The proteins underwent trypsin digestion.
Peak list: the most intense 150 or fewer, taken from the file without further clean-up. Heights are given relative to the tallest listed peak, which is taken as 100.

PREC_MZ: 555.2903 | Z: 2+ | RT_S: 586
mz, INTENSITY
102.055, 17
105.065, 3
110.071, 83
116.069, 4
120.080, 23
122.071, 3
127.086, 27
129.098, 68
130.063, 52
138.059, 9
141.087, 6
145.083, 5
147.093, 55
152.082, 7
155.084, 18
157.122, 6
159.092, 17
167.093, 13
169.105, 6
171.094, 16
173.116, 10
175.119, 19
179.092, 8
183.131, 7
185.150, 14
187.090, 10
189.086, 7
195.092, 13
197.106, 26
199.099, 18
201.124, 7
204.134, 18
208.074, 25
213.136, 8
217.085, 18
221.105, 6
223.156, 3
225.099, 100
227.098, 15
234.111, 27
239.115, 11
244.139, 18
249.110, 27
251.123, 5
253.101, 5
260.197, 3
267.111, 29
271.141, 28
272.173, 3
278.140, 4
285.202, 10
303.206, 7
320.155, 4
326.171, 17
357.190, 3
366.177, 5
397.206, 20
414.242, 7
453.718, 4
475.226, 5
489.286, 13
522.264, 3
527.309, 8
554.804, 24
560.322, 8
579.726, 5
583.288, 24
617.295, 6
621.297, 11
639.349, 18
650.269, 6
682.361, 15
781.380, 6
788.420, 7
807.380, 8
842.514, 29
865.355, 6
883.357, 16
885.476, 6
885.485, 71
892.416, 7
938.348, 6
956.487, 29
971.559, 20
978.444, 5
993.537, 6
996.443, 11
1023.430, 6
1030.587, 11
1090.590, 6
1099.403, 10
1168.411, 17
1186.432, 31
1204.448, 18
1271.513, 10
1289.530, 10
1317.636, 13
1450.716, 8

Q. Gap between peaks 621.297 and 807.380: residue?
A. A residue mass of 186.079, that of tryptophan (W), matches the observed gap of 186.083.

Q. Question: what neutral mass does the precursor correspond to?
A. The value is 1108.566 Da, the product of (m/z − 1.00728) and 2.

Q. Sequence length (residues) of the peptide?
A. It has 10 residues.

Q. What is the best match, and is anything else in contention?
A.
  SHPEVAWVGK (prob. 0.99)

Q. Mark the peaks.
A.
m/z 102.055: Imm-E
m/z 110.071: Imm-H
m/z 159.092: Imm-W
m/z 197.106: a2
m/z 204.134: y2
m/z 225.099: b2
m/z 303.206: y3
m/z 326.171: internal PEV
m/z 357.190: internal VAW
m/z 397.206: internal PEVA
m/z 489.286: y4
m/z 560.322: y5
m/z 583.288: internal PEVAW
m/z 621.297: b6
m/z 682.361: internal PEVAWV
m/z 788.420: y7
m/z 807.380: b7
m/z 885.485: y8

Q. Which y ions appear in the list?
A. y2, y3, y4, y5, y7 and y8.

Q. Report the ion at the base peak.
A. The m/z 225.099 peak is b2, meaning the first 2 residues (SH), charge 1+.